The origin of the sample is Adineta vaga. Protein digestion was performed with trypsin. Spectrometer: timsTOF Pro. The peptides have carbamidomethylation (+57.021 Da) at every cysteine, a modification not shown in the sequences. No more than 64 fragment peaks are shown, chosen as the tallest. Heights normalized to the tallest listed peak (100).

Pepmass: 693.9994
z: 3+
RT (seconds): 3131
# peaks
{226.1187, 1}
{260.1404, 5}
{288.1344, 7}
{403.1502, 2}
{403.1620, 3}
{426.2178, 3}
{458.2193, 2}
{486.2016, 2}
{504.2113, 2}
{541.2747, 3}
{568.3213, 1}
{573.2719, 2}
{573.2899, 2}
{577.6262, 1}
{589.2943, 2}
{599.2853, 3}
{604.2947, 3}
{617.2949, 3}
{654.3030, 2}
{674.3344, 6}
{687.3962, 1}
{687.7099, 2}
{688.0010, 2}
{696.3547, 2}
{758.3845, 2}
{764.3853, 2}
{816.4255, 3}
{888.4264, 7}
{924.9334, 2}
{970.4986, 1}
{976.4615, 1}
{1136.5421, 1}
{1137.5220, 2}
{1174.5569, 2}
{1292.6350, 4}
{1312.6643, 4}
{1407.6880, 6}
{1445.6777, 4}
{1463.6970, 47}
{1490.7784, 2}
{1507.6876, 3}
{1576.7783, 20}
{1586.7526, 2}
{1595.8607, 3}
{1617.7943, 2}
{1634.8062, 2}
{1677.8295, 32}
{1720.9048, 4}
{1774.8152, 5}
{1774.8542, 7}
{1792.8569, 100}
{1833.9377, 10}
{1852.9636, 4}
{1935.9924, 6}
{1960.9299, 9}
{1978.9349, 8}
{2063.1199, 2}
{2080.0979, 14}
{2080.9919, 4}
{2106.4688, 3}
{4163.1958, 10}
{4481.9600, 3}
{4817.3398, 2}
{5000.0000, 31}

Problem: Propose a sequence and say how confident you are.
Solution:
- TWDTIGNRPSFMTFNHR, 99%

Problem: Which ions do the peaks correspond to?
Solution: 260.1404 is a2, 288.1344 is b2, 403.1620 is b3, 426.2178 is y3, 486.2016 is b4-18, 504.2113 is b4, 573.2899 is y4, 589.2943 is a5, 599.2853 is b5-18, 617.2949 is b5, 674.3344 is y5, 688.0010 is precursor-18^3+, 888.4264 is y15-17^2+, 1136.5421 is y9, 1292.6350 is y10, 1445.6777 is y12-18, 1463.6970 is y12, 1507.6876 is b13, 1576.7783 is y13, 1677.8295 is y14, 1774.8542 is y15-18, 1792.8569 is y15, 1960.9299 is y16-18, 1978.9349 is y16

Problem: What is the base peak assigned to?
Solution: m/z 1792.8569 corresponds to y15, i.e. the last 15 residues (DTIGNRPSFMTFNHR), charge 1+.